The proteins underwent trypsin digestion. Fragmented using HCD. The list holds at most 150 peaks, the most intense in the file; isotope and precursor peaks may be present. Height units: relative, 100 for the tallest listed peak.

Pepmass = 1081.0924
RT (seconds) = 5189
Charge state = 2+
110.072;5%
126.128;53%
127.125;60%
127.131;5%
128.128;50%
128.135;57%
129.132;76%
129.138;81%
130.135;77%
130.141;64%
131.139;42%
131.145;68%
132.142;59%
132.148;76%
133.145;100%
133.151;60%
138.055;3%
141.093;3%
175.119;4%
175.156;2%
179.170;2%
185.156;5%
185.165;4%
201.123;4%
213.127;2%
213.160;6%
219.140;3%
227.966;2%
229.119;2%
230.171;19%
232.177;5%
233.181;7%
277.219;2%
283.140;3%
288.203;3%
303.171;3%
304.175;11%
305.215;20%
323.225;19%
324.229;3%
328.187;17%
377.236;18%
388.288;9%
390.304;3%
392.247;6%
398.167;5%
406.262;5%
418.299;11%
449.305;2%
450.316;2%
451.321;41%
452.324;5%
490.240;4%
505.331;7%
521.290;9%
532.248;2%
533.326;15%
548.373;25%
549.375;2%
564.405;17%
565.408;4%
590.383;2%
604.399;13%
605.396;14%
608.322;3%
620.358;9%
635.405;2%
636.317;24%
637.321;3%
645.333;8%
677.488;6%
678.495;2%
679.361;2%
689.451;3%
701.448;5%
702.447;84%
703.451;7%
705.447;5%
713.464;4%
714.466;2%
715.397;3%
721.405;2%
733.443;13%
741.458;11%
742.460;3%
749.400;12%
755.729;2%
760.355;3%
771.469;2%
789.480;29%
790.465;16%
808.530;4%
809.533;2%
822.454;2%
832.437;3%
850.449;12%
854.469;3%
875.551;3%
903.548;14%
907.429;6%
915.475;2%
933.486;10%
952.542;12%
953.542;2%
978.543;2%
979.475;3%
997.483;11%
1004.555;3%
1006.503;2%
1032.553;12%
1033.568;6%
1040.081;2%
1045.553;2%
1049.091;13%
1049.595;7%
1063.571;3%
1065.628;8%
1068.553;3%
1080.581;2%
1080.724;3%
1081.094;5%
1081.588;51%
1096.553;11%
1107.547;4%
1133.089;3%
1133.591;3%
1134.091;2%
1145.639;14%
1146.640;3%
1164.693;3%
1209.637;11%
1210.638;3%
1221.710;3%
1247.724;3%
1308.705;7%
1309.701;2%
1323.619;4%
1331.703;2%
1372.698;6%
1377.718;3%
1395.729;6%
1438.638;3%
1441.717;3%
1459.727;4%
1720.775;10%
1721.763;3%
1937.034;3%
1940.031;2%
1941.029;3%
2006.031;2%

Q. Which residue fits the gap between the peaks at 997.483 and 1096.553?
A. Peak-to-peak difference 99.070; matches valine (V), residue mass 99.068.

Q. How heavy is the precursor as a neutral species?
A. The expression (m/z − 1.00728) × 2 evaluates to 2160.170 Da.

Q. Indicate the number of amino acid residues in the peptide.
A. The peptide is 14 residues long.

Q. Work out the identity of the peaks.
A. 451.32 is y1 +K(tmtpro), 548.37 is y2 +P, 605.40 is y3 +G, 702.45 is y4 +P, 789.48 is y5 +S, 952.54 is y6 +Y, 1065.63 is y7 +L, 1164.69 is y8 +V, 406.26 is b1 +(tmtpro)-T, 521.29 is b2 +D, 636.32 is b3 +D, 749.40 is b4 +L, 850.45 is b5 +T, 997.48 is b6 +M(ox), 1096.55 is b7 +V, 1209.64 is b8 +L, 1372.70 is b9 +Y, 1459.73 is b10 +S, 771.47 is y5-H2O, 832.44 is b5-H2O, 933.49 is b6-CH4SO, 979.48 is b6-H2O, 1032.55 is b7-CH4SO, 1145.64 is b8-CH4SO, 1308.71 is b9-CH4SO, 1395.73 is b10-CH4SO, 1441.72 is b10-H2O, 608.32 is a3, 721.41 is a4, 822.45 is a5, 1068.55 is a7, 1049.09 is prec-CH4SO^2, 1081.09 is prec^2, 185.17 is int VL-CO, 201.12 is int DL-CO, 213.16 is int VL, 229.12 is int DL, 305.22 is intact tag, 126.13 is reporter, 127.13 is reporter, 127.13 is reporter, 128.13 is reporter, 128.14 is reporter, 129.13 is reporter, 129.14 is reporter, 130.14 is reporter, 130.14 is reporter, 131.14 is reporter, 131.15 is reporter, 132.14 is reporter, 132.15 is reporter, 133.15 is reporter, 133.15 is reporter, 452.32 is y1 M+1, 549.38 is y2 M+1, 637.32 is b3 M+1, 703.45 is y4 M+1, 953.54 is y6 M+1, 1049.60 is prec-CH4SO^2 M+1, 1146.64 is b8-CH4SO M+1, 1210.64 is b8 M+1, 1309.70 is b9-CH4SO M+1

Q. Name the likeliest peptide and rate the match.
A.
  (tmtpro)-TDDLTM(ox)VLYSPGPK(tmtpro) [high, 99%]

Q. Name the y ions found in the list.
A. y1, y2, y3, y4, y5, y6, y7 and y8.

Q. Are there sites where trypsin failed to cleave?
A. Missed sites: 0.

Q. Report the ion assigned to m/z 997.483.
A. At m/z 997.483: b6, corresponding to the first 6 residues (TDDLTM), charge 1+.

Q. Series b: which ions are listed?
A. b1, b2, b3, b4, b5, b6, b7, b8, b9 and b10.